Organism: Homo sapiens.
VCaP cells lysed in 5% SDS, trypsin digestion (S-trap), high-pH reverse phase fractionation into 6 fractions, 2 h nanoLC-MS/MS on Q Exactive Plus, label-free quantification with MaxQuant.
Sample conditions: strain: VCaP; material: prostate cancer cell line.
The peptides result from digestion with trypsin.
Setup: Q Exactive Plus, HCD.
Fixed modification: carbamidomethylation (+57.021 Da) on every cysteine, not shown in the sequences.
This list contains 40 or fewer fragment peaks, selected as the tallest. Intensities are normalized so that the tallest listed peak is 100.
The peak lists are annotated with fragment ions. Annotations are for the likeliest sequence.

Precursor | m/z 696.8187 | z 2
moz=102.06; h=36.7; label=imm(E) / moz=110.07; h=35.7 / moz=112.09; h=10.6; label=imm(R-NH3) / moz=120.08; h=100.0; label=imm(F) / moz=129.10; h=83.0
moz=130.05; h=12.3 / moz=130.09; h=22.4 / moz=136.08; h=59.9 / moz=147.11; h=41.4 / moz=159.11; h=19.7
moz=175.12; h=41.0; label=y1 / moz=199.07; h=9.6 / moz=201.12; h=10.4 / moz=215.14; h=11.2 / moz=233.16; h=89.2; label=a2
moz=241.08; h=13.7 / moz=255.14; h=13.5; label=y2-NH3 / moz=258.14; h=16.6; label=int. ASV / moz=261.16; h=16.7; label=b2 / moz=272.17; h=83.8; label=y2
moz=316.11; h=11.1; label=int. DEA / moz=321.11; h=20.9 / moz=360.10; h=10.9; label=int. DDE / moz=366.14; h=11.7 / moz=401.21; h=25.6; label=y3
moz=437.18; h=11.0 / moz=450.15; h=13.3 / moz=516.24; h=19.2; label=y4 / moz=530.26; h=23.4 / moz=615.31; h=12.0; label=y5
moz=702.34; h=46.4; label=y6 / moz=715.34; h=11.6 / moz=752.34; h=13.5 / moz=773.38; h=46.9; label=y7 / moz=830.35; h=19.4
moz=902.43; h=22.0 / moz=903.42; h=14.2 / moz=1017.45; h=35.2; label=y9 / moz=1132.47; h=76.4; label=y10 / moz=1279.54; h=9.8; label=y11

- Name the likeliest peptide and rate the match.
  LFDDEASVDEPR
Confidence: 99%